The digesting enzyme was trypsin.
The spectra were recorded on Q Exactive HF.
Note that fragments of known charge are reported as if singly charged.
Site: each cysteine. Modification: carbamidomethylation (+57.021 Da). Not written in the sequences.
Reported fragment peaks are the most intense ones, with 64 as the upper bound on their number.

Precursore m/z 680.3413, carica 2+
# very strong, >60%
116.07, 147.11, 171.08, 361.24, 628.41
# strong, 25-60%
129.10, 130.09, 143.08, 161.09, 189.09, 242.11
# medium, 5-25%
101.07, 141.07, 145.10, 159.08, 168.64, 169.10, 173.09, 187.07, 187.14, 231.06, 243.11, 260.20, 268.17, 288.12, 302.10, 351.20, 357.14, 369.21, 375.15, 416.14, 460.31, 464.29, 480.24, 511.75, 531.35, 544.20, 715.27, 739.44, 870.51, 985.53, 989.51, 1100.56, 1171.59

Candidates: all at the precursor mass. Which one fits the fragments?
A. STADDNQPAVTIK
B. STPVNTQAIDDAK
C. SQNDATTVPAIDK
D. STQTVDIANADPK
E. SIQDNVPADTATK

A fits best.

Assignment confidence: 99%
What each peak is: 101.07 [Q immonium]; 129.10 [y1-H2O]; 130.09 [y1-NH3]; 145.10 [internal TA-CO]; 147.11 [y1]; 159.08 [internal AD-CO]; 161.09 [a2]; 169.10 [internal PA]; 171.08 [b2-H2O]; 173.09 [internal TA]; 187.07 [internal AD]; 189.09 [b2]; 231.06 [internal DD]; 242.11 [b3-H2O]; 260.20 [y2]; 268.17 [internal PAV]; 302.10 [internal ADD]; 357.14 [b4-H2O]; 361.24 [y3]; 369.21 [internal PAVT]; 375.15 [b4]; 416.14 [internal ADDN]; 460.31 [y4]; 531.35 [y5]; 628.41 [y6]; 739.44 [y7-NH3]; 870.51 [y8]; 985.53 [y9]; 1100.56 [y10]; 1171.59 [y11]